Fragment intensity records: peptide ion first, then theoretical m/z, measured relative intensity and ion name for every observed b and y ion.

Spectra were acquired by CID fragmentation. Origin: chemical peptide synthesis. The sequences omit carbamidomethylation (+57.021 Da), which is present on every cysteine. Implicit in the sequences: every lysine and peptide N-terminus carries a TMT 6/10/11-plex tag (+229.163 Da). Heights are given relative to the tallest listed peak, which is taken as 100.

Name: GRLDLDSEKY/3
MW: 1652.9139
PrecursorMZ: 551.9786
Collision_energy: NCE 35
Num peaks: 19
182.081 1 y1
222.150 4 b2^2
278.692 1 b3^2
287.192 6 b1
336.206 74 b4^2
392.748 3 b5^2
443.293 1 b2
450.261 100 b6^2
492.266 3 y6^2
493.777 5 b7^2
539.339 16 y2
558.298 3 b8^2
668.382 8 y3
671.404 3 b4
736.927 3 b9^2
755.414 47 y4
870.441 5 y5
899.515 2 b6
983.525 17 y6

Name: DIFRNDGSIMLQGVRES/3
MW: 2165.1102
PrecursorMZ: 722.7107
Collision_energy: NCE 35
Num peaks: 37
345.197 13 b1
381.229 7 b4^2
391.194 3 y3
438.250 8 b5^2
458.281 4 b2
460.237 7 y8^2
490.262 1 y4
495.764 100 b6^2
524.275 2 b7^2
547.283 10 y5
560.295 2 y10^2
567.791 7 b8^2
605.350 8 b3
624.333 13 b9^2
646.319 6 y12^2
675.342 11 y6
689.853 20 b10^2
703.341 7 y13^2
746.395 11 b11^2
761.451 1 b4
781.391 2 y14^2
788.426 12 y7
810.424 16 b12^2
838.935 16 b13^2
854.925 3 y15^2
875.494 2 b5
888.469 7 b14^2
911.467 27 y16^2
919.467 13 y8
990.521 1 b6
1031.041 1 b16^2
1032.551 4 y9
1119.583 2 y10
1176.604 36 y11
1247.658 1 b9
1291.631 2 y12
1405.674 2 y13

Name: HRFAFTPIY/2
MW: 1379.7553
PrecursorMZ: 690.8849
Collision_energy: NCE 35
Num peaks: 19
295.165 1 y2
367.229 2 b1
371.222 2 b4^2
392.218 9 y3
444.756 9 b5^2
493.266 3 y4
495.280 12 b6^2
507.774 2 y8^2
523.330 3 b2
543.806 23 b7^2
600.348 100 b8^2
640.334 1 y5
670.399 2 b3
711.371 2 y6
741.436 2 b4
888.504 7 b5
989.552 10 b6
1014.541 4 y8
1199.689 2 b8

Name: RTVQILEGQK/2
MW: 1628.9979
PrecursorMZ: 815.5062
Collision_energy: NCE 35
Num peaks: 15
376.276 50 y1
386.271 17 b1
561.356 100 y3
690.398 25 y4
714.446 42 b4
803.482 25 y5
827.530 25 b5
916.567 25 y6
940.614 17 b6
1044.625 8 y7
1069.657 92 b7
1126.678 8 b8
1143.693 17 y8
1244.741 33 y9
1254.737 33 b9

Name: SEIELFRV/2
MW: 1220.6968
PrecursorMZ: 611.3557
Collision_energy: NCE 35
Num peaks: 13
274.187 2 y2
317.202 7 b1
421.256 3 y3
446.245 32 b2
534.340 61 y4
552.816 93 b7^2
559.329 17 b3
663.382 9 y5
688.371 100 b4
776.466 29 y6
801.456 60 b5
905.509 9 y7
948.524 28 b6

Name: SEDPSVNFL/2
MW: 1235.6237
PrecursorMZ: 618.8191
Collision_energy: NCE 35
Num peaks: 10
279.170 17 y2
393.213 36 y3
446.245 6 b2
492.282 3 y4
561.272 28 b3
579.314 6 y5
676.366 11 y6
745.357 17 b5
844.425 100 b6
958.468 58 b7

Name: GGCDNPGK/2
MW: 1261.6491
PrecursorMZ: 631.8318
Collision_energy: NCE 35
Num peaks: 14
287.192 3 b1
344.213 3 b2
376.276 20 y1
433.297 19 y2
504.244 5 b3
530.350 53 y3
619.271 100 b4
644.393 76 y4
733.314 39 b5
759.420 5 y5
830.366 5 b6
887.388 8 b7
919.451 2 y6
976.472 4 y7

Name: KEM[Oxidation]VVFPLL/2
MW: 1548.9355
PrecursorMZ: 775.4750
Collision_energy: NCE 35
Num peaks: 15
245.186 1 y2
342.239 12 y3
489.307 11 y4
531.325 31 b5^2
587.428 2 b1
588.376 2 y5
604.859 100 b6^2
653.386 13 b7^2
687.444 1 y6
709.928 63 b8^2
716.471 2 b2
962.575 4 b4
963.522 2 y8
1061.643 16 b5
1208.711 29 b6

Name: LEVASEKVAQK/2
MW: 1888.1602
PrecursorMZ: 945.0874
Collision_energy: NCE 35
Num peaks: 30
343.254 15 b1
376.276 100 y1
472.297 89 b2
504.334 37 y2
516.352 46 y5^2
571.365 50 b3
575.371 83 y3
580.874 16 y6^2
608.371 18 b7^2
624.390 15 y7^2
642.402 61 b4
657.905 30 b8^2
659.908 26 y8^2
674.440 28 y4
693.424 55 b9^2
709.443 47 y9^2
729.434 28 b5
757.453 52 b10^2
773.964 33 y10^2
858.477 70 b6
1031.698 60 y5
1160.740 28 y6
1215.735 68 b7
1247.772 53 y7
1314.803 72 b8
1318.809 81 y8
1385.840 69 b9
1417.878 74 y9
1513.899 58 b10
1546.921 47 y10